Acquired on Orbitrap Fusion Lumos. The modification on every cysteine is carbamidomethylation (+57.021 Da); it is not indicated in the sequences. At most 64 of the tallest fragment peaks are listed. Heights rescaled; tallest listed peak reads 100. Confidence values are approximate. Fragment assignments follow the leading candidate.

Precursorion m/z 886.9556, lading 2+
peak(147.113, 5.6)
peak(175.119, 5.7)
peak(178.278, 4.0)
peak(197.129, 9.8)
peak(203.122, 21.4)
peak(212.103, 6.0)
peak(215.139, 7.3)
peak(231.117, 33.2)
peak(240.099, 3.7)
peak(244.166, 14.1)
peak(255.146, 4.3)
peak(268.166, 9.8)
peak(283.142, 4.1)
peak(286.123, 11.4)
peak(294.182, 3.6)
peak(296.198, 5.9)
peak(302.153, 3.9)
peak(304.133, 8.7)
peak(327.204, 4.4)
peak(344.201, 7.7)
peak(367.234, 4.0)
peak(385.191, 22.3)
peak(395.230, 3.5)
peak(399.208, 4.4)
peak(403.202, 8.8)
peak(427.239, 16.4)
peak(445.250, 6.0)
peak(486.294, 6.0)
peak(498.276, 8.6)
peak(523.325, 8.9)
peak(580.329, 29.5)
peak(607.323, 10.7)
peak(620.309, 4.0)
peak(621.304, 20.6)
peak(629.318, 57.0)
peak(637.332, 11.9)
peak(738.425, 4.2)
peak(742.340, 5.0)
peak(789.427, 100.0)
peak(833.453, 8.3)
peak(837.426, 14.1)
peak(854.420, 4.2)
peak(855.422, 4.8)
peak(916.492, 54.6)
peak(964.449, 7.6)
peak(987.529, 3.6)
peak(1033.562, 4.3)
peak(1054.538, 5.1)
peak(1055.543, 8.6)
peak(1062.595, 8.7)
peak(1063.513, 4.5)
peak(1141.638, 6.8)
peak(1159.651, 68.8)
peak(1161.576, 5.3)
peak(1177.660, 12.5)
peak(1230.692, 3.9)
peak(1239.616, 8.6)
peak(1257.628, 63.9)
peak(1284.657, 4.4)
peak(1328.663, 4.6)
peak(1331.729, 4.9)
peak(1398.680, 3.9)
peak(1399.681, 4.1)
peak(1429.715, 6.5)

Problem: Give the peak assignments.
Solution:
y1 +K 147.11
y2 +P 244.17
y5 +PVT[Phospho] 621.30
y8 +TNQ 964.45
y9 +V 1063.51
y11 +PP 1257.63
y11++ 629.32
y12 +A 1328.66
y13 +T 1429.72
b2 +MV 231.12
b3 +I 344.20
b4 +T 445.25
y3-H3PO4 327.20
y5-H3PO4 523.33
y10-H3PO4 1062.60
y11-H3PO4 1159.65
y11-H2O 1239.62
y11-H3PO4++ 580.33
y11-H2O++ 620.31
y12-H3PO4 1230.69
b4-H2O 427.24
b5-H2O 498.28
a2 203.12
PV internal 197.13
IT internal 215.14
PPV internal 294.18
PPVT internal 395.23
PPVTNQ internal 637.33

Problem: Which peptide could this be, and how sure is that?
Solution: MVITAPPVTNQPVT[Phospho]PK
Match confidence: 99%

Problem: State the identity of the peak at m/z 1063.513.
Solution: At m/z 1063.513: y9, corresponding to the last 9 residues (VTNQPVTPK), charge 1+.